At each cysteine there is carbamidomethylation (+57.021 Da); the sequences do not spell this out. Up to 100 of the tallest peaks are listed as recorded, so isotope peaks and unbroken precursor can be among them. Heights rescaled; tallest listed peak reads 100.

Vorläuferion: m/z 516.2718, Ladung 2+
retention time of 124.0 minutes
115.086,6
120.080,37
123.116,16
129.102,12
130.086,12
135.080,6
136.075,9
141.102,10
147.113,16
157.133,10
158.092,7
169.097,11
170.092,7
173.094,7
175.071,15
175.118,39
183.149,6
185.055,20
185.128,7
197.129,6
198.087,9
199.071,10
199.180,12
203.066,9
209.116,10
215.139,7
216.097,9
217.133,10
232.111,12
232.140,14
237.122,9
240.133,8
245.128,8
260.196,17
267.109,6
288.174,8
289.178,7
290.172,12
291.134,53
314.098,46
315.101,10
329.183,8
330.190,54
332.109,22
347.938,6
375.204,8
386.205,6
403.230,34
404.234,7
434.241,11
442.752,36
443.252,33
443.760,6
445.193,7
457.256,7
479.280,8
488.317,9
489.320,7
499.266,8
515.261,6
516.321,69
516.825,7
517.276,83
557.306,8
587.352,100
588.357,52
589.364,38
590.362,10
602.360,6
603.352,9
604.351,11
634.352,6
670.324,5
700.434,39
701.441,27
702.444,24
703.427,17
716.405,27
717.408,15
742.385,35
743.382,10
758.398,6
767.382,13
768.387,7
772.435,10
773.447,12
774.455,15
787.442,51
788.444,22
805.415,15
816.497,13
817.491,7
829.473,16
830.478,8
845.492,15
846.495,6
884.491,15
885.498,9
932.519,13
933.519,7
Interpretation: DSEIAILDR
Conf.: 99%
Calculated mass: 1030.5295 Da | Cleavages seen: 6 of 8 | Source protein: Probable methanol dehydrogenase transcriptional regulatory protein MoxR2 (moxR2, I6YGX9) | Neutral mass: 1030.529 Da | Residues the ladder does not order: D1-S2, A5-I6
Fragment matches: y1-NH3 (158.092) | a2 (175.071) | y1 (175.118) | b2-H2O (185.055) | b2 (203.066) | b3-H2O (314.098) | b3-H2O iso1 (315.101) | b3 (332.109) | y3-NH3 (386.205) | y3 (403.230) | y3 iso1 (404.234) | b4 (445.193) | y5 (587.352) | y5 iso1 (588.357) | y5 iso2 (589.364) | y5 iso3 (590.362) | y6 (700.434) | y6 iso1 (701.441) | y6 iso2 (702.444) | b7 (742.385) | b7 iso1 (743.382) | y7 (829.473) | y7 iso1 (830.478)
Likely co-fragmented peptide: FPANTNLVR (2+), giving b2 (245.128) | y5 (602.360) | y6 (716.405) | y7 (787.442) | y8 (884.491)

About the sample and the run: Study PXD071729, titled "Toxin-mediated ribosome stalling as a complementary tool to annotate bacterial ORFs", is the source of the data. Sample source (organism): Mycobacterium tuberculosis H37Rv. Peptides were generated by digestion with trypsin. The spectra were recorded on Orbitrap Eclipse.